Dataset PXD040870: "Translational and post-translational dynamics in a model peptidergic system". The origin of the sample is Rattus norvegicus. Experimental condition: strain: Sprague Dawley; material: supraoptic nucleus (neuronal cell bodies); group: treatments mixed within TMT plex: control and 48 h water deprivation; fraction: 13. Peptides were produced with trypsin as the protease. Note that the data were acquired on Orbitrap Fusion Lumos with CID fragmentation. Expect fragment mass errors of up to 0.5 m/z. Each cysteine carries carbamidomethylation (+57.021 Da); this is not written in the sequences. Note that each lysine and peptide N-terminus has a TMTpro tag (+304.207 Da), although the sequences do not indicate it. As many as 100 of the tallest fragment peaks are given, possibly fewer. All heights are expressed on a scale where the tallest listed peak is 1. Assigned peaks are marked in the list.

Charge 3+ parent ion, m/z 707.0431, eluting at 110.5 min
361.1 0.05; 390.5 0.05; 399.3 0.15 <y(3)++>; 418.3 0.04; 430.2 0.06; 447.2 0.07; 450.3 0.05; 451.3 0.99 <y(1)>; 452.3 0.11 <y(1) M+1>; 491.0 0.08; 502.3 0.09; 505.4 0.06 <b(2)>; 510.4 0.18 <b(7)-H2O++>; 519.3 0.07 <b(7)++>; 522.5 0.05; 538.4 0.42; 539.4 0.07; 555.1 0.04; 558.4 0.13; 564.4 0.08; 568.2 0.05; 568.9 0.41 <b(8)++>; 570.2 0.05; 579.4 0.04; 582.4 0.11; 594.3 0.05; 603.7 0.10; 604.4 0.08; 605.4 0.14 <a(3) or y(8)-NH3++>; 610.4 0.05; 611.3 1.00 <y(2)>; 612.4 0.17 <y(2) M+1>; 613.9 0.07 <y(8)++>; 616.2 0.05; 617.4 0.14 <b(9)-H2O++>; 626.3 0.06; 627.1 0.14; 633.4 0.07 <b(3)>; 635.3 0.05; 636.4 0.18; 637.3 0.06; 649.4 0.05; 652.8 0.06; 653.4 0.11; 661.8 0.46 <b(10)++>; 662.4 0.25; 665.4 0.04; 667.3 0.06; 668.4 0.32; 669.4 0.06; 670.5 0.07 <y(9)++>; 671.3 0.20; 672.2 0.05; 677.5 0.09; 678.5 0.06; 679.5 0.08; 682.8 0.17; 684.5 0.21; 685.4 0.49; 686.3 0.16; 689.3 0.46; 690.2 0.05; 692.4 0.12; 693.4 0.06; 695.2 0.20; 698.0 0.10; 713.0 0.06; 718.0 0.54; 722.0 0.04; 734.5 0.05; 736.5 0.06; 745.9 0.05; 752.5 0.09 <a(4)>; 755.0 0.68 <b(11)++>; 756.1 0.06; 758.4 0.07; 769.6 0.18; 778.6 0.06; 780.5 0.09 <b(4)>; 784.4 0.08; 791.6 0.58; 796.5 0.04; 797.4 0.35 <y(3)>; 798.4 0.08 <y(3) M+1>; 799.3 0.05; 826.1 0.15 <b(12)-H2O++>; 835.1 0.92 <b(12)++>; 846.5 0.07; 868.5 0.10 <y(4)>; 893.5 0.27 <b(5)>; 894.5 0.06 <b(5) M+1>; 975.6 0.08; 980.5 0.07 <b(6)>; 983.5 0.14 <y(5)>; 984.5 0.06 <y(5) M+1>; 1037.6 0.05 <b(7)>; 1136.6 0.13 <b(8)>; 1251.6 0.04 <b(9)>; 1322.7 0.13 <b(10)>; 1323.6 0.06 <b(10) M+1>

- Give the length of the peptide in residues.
  The peptide is 13 residues long.

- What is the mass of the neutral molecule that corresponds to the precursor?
  Computed: 2118.107 Da. Method: (m/z − 1.00728) × 3.

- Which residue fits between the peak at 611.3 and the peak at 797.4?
  The residue mass of tryptophan (W) is 186.1, which matches the gap of 186.1.

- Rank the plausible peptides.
  AEQFLSGVDAWCK
Confidence: very strong

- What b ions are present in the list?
  b2, b3, b4, b5, b6, b7, b8, b9, b10, b11 and b12.

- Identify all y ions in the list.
  y1, y2, y3, y4, y5, y8 and y9.

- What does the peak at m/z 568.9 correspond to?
  It is b(8)++ at m/z 568.9: the first 8 residues (AEQFLSGV), charge 2+.